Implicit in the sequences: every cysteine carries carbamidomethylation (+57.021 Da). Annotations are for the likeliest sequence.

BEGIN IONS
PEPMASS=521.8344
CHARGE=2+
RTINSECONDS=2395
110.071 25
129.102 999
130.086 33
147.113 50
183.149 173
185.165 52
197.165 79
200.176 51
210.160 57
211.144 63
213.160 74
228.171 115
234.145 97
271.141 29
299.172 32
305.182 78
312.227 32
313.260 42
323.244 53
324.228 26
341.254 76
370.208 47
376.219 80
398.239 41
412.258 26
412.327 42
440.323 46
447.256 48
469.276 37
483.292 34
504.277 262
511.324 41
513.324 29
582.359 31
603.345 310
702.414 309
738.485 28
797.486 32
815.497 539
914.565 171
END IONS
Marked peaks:
147.113: y1 +K
234.145: y2 +S
305.182: y3 +A
376.219: y4 +A
447.256: y5 +A
504.277: y6 +G
603.345: y7 +V
702.414: y8 +V
815.497: y9 +I
914.565: y10 +V
228.171: b2 +KV
341.254: b3 +I
440.323: b4 +V
738.485: b8
129.102: y1-18
130.086: y1-17
797.486: y9-18
210.160: b2-18
211.144: b2-17
323.244: b3-18
324.228: b3-17
200.176: a2
313.260: a3
412.327: a4
513.324: p-17^2
185.165: internal VI-28
213.160: internal VI
271.141: internal GAAA
299.172: internal VGAA
312.227: internal VIV
Best match: KVIVVGAAASK
Confidence in the match: 99%
Chemical formula: C47H87N13O13
Calculated monoisotopic mass: 1041.6546 Da
Share of listed intensity explained: 88%

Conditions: Peptides were produced with trypsin as the protease. Mass spectrometer Orbitrap Exploris 480, fragmentation HCD.